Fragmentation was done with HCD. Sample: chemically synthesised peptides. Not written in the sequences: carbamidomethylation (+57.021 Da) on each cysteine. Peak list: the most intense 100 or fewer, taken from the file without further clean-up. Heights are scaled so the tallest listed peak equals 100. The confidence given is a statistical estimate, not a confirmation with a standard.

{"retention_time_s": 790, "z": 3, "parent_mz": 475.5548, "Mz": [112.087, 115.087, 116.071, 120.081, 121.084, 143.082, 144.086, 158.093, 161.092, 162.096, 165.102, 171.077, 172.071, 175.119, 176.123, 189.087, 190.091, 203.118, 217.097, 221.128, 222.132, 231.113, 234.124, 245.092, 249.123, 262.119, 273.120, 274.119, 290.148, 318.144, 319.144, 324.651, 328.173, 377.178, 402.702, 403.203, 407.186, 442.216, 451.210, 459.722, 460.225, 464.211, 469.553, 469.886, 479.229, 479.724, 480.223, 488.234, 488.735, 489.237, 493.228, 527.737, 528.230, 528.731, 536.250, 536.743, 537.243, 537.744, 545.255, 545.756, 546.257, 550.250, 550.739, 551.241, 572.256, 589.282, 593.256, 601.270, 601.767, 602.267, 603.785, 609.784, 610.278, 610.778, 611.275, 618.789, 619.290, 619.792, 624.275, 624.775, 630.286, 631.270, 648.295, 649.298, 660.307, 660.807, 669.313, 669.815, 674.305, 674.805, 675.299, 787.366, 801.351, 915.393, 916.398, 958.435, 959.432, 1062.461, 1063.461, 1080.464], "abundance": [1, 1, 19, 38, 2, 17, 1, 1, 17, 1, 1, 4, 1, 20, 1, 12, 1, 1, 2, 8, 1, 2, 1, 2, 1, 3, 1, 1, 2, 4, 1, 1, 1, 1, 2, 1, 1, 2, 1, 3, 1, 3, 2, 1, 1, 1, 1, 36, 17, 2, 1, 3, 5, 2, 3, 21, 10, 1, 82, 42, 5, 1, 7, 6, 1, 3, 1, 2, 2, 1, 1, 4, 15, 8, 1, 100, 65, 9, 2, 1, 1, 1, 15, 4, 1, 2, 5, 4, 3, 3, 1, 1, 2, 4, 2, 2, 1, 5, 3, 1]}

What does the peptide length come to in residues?
13 residues in total.

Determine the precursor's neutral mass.
1423.643 Da; that is (m/z − 1.00728) times 3.

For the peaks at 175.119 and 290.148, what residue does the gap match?
Peak-to-peak difference 115.029; matches aspartate (D), residue mass 115.027.

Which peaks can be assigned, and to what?
618.789 = y11^2+, 545.255 = y10^2+, 619.290 = y11^2+ iso1, 545.756 = y10^2+ iso1, 120.081 = F immonium, 488.234 = y9^2+, 536.743 = y10-17^2+, 175.119 = y1, 161.092 = a2, 488.735 = y9^2+ iso1, 648.295 = y6, 610.278 = y11-17^2+, 189.087 = b2, 537.243 = y10-17^2+ iso1, 619.792 = y11^2+ iso2, 221.128 = int(TF-28), 610.778 = y11-17^2+ iso1, 669.313 = y12^2+, 546.257 = y10^2+ iso2, 609.784 = y11-18^2+, 649.298 = y6 iso1, 171.077 = b2-18, 318.144 = b3-18, 669.815 = y12^2+ iso1, 262.119 = int(FN), 459.722 = y8^2+, 464.211 = y4, 536.250 = y10-18^2+, 231.113 = int(TF-18), 121.084 = F immonium iso1, 290.148 = y2, 958.435 = y9-17, 660.807 = y12-18^2+ iso1, 469.553 = precursor-18^3+, 489.237 = y9^2+ iso2, 402.702 = y7^2+, 442.216 = int(NGNR), 158.093 = y1-17, 460.225 = y8^2+ iso1, 324.651 = y6^2+, 273.120 = y2-17, 469.886 = precursor-18^3+ iso1, 451.210 = y8-17^2+, 479.724 = y9-17^2+, 660.307 = y12-18^2+, 537.744 = y10-17^2+ iso2, 377.178 = y3, 249.123 = int(TF), 631.270 = y6-17, 328.173 = int(GNR), 112.087 = R-17 immonium, 630.286 = y6-18, 611.275 = y11-17^2+ iso2, 234.124 = int(FN-28), 479.229 = y9-18^2+, 787.366 = y7-17, 480.223 = y9-17^2+ iso1, 176.123 = y1 iso1, 403.203 = y7^2+ iso1, 190.091 = b2 iso1, 162.096 = a2 iso1, 959.432 = y9-17 iso1, 172.071 = int(NG), 222.132 = int(TF-28) iso1

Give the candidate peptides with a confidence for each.
STFNGNRPSSSDR
Estimated probability: 99%
Next best: none in contention

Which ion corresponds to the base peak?
The identity of the m/z 618.789 peak is y11^2+: the last 11 residues (FNGNRPSSSDR), charge 2+.